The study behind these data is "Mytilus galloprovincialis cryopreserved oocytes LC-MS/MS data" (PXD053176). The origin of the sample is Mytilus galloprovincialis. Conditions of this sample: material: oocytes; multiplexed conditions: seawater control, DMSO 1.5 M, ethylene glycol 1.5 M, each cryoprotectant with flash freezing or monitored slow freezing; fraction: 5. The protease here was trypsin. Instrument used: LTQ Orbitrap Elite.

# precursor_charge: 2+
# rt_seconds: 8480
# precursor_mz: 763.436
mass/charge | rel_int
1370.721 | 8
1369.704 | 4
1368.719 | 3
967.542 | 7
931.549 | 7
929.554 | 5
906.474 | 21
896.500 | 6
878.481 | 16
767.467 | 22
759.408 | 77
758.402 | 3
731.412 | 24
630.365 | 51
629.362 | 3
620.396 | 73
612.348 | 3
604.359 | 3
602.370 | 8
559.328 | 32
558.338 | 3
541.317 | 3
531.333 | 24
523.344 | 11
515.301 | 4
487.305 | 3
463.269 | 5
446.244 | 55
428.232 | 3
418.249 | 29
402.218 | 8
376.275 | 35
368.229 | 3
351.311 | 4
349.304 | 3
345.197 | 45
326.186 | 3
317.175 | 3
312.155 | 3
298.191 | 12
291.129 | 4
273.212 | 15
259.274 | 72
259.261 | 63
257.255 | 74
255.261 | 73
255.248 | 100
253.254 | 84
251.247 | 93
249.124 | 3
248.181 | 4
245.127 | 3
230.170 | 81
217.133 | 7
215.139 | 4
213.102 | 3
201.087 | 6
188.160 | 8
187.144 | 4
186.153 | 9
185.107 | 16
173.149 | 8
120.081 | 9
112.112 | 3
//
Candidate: [+229.1629]-DTIAEFPFK[+229.1629] [99%]
Chemical formula: C67[13C]8H114N12[15N]2O19
Calculated mass: 1524.8594 Da
Backbone bonds with an ion: 8 of 8
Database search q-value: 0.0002
Protein match: Apyrase (MGAL_10B058725, A0A8B6DSD2)
Protein's organism: Mytilus galloprovincialis
Observed mass: 1524.857 Da
Order taken from the database: none
Fragment matches:
mz,ion
376.275,y1+
523.344,y2+
620.396,y3+
767.467,y4+
896.500,y5+
967.542,y6+
345.197,b1+
446.244,b2+
559.328,b3+
630.365,b4+
759.408,b5+
906.474,b6+
428.232,b2-H2O+
541.317,b3-H2O+
418.249,a2+
531.333,a3+
602.370,a4+
731.412,a5+
878.481,a6+
120.081,imm F
230.170,cleaved tag